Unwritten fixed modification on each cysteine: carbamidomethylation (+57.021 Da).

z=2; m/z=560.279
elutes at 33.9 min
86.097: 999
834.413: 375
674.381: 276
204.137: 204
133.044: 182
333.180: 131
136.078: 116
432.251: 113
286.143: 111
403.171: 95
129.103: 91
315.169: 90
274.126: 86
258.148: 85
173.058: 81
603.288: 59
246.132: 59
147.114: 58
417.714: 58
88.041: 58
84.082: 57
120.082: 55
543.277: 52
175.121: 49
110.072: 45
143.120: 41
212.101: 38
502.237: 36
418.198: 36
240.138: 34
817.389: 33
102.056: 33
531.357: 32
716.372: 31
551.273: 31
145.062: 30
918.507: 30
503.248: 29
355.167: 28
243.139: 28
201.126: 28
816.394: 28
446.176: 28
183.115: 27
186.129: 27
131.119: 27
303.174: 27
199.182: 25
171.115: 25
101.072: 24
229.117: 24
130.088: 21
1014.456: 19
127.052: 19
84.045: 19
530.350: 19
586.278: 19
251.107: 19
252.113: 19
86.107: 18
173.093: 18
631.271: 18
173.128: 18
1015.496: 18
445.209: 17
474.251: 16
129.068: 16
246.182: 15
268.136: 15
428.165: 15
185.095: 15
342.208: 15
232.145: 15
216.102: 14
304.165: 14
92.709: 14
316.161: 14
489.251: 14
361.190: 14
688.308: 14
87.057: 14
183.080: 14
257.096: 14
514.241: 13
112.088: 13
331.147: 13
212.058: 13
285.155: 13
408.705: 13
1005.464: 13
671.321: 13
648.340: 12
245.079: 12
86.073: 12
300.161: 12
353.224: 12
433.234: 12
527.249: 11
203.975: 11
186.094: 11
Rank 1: DGLCLEVEGK (very strong, 99%)
Formula: C46H78N12O18S
Explained intensity: 72%
Bonds covered: 7 of 9
From protein: Translationally-controlled tumor protein (TPT1, P13693)
Precursor neutral mass: 1118.543 Da
What each peak is: {"86.097": "L/I immonium", "834.413": "y7", "674.381": "y6", "204.137": "y2", "133.044": "C(cam) immonium", "333.180": "y3", "432.251": "y4", "286.143": "b3", "403.171": "internal CLE", "129.103": "y1-H2O", "315.169": "y3-H2O", "274.126": "internal LC", "258.148": "a3", "173.058": "b2", "246.132": "internal LC-CO", "147.114": "y1", "417.714": "y7 2+", "88.041": "a1", "84.082": "K-NH3 immonium", "143.120": "internal GL-CO", "502.237": "internal CLEV", "817.389": "y7-NH3", "102.056": "E immonium", "551.273": "prec-H2O 2+", "145.062": "a2", "243.139": "internal LE", "816.394": "y7-H2O", "446.176": "b4", "171.115": "internal GL", "130.088": "y1-NH3", "84.045": "E-H2O immonium", "474.251": "y8 2+", "268.136": "b3-H2O", "428.165": "b4-H2O", "342.208": "internal LEV", "688.308": "b6", "331.147": "internal GLC", "408.705": "y7-H2O 2+"}

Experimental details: The sample is from Homo sapiens. Conditions of this sample: strain: HK-2; material: cells. Proteins were proteolysed with trypsin. Note that the data were acquired on Q Exactive with HCD fragmentation.